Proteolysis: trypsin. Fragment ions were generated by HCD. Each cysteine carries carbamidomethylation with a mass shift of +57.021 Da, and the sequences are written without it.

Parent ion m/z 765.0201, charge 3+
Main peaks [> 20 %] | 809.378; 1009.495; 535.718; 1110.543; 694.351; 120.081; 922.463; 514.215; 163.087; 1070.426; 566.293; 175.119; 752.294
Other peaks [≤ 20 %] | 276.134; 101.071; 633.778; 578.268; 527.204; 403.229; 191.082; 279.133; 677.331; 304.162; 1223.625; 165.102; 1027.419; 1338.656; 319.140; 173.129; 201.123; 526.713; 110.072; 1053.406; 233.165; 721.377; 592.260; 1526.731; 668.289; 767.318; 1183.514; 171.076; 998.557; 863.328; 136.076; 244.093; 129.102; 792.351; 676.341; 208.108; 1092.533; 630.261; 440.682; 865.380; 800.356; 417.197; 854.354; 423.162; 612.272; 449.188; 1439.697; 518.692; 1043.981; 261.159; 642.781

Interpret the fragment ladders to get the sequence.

A precursor at m/z 765.0201 with charge 3+ means a neutral mass of 2292.038 Da.

Reading the y ions from the C-terminus, with water plus a proton (19.018) as the start:
y1 175.119: +156.101 = R
y2 304.162: +129.043 = E
y3 403.229: +99.067 = V
y4 566.293: +163.064 = Y
y5 694.351: +128.058 = Q
y6 809.378: +115.027 = D
y7 922.463: +113.085 = L/I
y8 1009.495: +87.032 = S
y9 1110.543: +101.048 = T
y10 1223.625: +113.082 = L/I
y11 1338.656: +115.031 = D
y12 1439.697: +101.041 = T
y13 1526.731: +87.034 = S
Difference between MH+ and the last y ion: 766.31 = a stretch of undetermined residues

Start at 1.007 (a proton) and follow the b series from the N-terminus:
b1 191.082: +190.075 = F with the terminal +43.01
b2 319.140: +128.058 = Q
b ion 630.261: +311.121 = a stretch of undetermined residues
b ion 767.318: +137.057 = H
b ion 854.354: +87.036 = S
b ion 1070.426: +216.072 = maybe D + T, or E + S; order not shown
b ion 1183.514: +113.088 = L/I

Together the steps give (carb)-FQ[gap 311.121]HSTDLTSLDQYVER, with each open stretch written as its mass. I and L are not distinguished.

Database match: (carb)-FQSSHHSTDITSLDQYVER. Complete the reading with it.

Gap 311.121 -> SSH (311.123)
Total: 2292.041 Da calculated, 2292.038 Da from the precursor.

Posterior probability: 0.90
Fragment assignments: 101.071 imm(Q), 110.072 imm(H), 120.081 imm(F), 136.076 imm(Y), 163.087 a1, 173.129 int SL-28, 175.119 y1, 191.082 b1, 201.123 int SL, 244.093 int DQ, 304.162 y2, 319.140 b2, 403.229 y3, 417.197 int STDI, 449.188 int SSHH, 526.713 b9-18^2, 527.204 b9-17^2, 535.718 b9^2, 566.293 y4, 592.260 b10^2, 630.261 b5, 633.778 b11-18^2, 642.781 b11^2, 676.341 y5-18, 677.331 y5-17, 694.351 y5, 767.318 b6, 792.351 y6-17, 800.356 b14^2, 809.378 y6, 854.354 b7, 922.463 y7, 1009.495 y8, 1053.406 b9-17, 1070.426 b9, 1092.533 y9-18, 1110.543 y9, 1183.514 b10, 1223.625 y10, 1338.656 y11, 1439.697 y12, 1526.731 y13